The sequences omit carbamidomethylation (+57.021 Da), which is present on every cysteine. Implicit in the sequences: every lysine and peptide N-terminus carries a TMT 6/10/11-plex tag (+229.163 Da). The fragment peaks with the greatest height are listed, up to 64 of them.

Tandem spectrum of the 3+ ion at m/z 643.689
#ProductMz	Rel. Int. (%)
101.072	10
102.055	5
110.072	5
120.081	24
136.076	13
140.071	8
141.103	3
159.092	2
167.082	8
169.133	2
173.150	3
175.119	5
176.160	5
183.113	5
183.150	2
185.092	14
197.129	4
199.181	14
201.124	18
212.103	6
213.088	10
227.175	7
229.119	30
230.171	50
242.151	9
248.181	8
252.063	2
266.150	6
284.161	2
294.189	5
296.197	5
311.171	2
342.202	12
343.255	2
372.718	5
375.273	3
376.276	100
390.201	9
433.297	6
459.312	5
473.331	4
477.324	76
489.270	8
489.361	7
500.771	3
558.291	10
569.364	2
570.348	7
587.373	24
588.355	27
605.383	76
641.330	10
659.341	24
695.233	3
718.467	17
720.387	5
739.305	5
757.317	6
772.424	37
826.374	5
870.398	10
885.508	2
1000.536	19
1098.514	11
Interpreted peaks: {"Q immonium": 101.072, "int. LL-CO": 199.181, "int. LD-CO": 201.124, "int. LL": 227.175, "int. LD": 229.119, "whole tag": 230.171, "int. IQ": 242.151, "y3-H2O++": 294.189, "int. LLD": 342.202, "y1+": 376.276, "b1+": 390.201, "y2-H2O+": 459.312, "y2+": 477.324, "b2+": 489.270, "b3-H3PO4+": 558.291, "y3-H2O+": 587.373, "y3-NH3+": 588.355, "y3+": 605.383, "b4-H3PO4+": 659.341, "y4+": 718.467, "b4-H2O+": 739.305, "b4+": 757.317, "b5-H3PO4+": 772.424, "b5+": 870.398, "b6-H3PO4+": 885.508, "b7-H3PO4+": 1000.536, "b7+": 1098.514}
Sequences that fit:
1) CVS[+79.9663]TLLDLIQTK (0.90)
2) CVST[+79.9663]LLDLIQTK (0.10)
Too few site-determining ions to place the modification firmly.
Mods: phosphorylation on S3
Cleavages seen: 9 of 11
Order not fixed by the main ion series: S3-T4, L6-D7

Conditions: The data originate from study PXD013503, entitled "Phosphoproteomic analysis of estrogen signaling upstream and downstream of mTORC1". The sample comes from Homo sapiens. Sample details: strain: MCF-7; material: cells; mixed conditions: estrogen; estrogen plus rapamycin. The instrument was Q Exactive.